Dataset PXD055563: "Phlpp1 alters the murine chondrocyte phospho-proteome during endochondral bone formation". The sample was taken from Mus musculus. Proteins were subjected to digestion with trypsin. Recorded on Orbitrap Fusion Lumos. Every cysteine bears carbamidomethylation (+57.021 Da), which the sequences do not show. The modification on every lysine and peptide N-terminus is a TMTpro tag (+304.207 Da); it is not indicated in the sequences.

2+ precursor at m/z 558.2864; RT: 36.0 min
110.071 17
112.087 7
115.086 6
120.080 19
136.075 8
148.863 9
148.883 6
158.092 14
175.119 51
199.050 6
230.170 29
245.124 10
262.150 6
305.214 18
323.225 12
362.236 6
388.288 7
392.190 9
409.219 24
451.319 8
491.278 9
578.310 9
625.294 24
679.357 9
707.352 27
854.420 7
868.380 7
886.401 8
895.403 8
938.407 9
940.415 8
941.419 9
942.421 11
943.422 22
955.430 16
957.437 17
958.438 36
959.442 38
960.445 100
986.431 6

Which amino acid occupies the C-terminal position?
It is arginine (R).

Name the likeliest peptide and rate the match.
GESEFSR
Conf.: 99%

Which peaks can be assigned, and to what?
mz,ion
175.119,y1
262.150,y2
409.219,y3
625.294,y5
362.236,b1
491.278,b2
578.310,b3
707.352,b4
854.420,b5
158.092,y1-NH3
245.124,y2-NH3
392.190,y3-NH3
679.357,a4
112.087,R-NH3 immonium
120.080,F immonium
305.214,cleaved tag

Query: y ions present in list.
y1, y2, y3 and y5.

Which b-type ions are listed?
b1, b2, b3, b4 and b5.